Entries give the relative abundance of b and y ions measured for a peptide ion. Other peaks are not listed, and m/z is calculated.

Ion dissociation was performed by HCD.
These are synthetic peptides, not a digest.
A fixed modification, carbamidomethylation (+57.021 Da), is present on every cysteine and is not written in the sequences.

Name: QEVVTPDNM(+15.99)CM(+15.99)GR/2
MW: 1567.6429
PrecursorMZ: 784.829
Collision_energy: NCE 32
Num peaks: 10
175.119 16 y1
232.140 14 y2
258.108 100 b2
357.177 76 b3
379.176 1 y3
400.646 1 y6²⁺
456.245 27 b4
557.293 7 b5
769.373 2 b7
1113.412 1 y9

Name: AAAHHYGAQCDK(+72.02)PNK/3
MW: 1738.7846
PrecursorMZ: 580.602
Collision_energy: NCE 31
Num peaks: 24
131.081 20 y2²⁺
143.081 49 b2
147.113 73 y1
244.622 8 b5²⁺
261.156 21 y2
279.666 1 y4²⁺
326.154 8 b6²⁺
351.178 12 b4
354.664 37 b7²⁺
358.208 100 y3
390.183 18 b8²⁺
454.212 14 b9²⁺
481.224 4 y7²⁺
488.236 24 b5
516.743 24 y8²⁺
545.253 5 y9²⁺
558.325 54 y4
651.300 18 b6
673.352 28 y5
708.321 13 b7
779.358 35 b8
834.881 3 y14²⁺
907.417 11 b9
1089.499 3 y9

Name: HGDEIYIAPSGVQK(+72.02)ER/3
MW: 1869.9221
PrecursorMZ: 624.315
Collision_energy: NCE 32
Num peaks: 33
175.119 16 y1
195.088 5 b2
220.082 1 b4²⁺
276.624 1 b5²⁺
304.162 6 y2
310.115 6 b3
316.672 1 y4²⁺
358.156 11 b6²⁺
366.206 2 y5²⁺
394.717 1 y6²⁺
414.698 4 b7²⁺
438.233 3 y7²⁺
439.157 10 b4
486.759 67 y8²⁺
504.278 11 y3
522.278 12 y9²⁺
552.241 59 b5
620.304 1 b12²⁺
632.336 27 y4
715.305 94 b6
731.405 8 y5
781.415 1 y13²⁺
784.391 1 b14²⁺
788.426 21 y6
828.389 36 b7
848.912 1 b15²⁺
875.458 31 y7
899.426 27 b8
972.511 100 y8
1043.548 15 y9
1083.510 1 b10
1140.532 1 b11
1239.600 1 b12

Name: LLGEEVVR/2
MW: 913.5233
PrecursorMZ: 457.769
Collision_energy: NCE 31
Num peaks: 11
175.119 13 y1
227.175 16 b2
274.187 2 y2
284.197 4 b3
373.256 5 y3
401.227 3 y7²⁺
502.298 9 y4
542.282 1 b5
631.341 5 y5
688.362 100 y6
801.446 20 y7

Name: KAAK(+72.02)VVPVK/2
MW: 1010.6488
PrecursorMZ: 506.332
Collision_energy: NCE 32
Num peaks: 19
147.113 100 y1
200.139 7 b2
246.181 22 y2
271.176 5 b3
285.684 3 b5²⁺
335.218 12 b6²⁺
343.234 83 y3
383.745 16 b7²⁺
406.766 1 y7²⁺
433.279 1 b8²⁺
442.284 64 y8²⁺
471.293 11 b4
570.361 28 b5
669.429 66 b6
741.487 7 y6
766.482 4 b7
812.524 33 y7
865.551 25 b8
883.561 38 y8

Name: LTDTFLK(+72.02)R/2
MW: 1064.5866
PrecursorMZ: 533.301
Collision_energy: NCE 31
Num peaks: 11
175.119 33 y1
215.139 39 b2
330.166 12 b3
375.235 19 y2
426.235 13 y6²⁺
431.214 13 b4
488.319 28 y3
635.388 45 y4
736.435 38 y5
851.462 100 y6
952.510 52 y7

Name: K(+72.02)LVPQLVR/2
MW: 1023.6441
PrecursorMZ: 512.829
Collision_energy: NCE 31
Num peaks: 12
175.119 100 y1
274.187 1 y2
306.695 2 y5²⁺
314.207 17 b2
356.229 1 y6²⁺
387.271 1 y3
413.276 11 b3
515.330 1 y4
612.383 45 y5
711.451 16 y6
751.471 1 b6
824.535 3 y7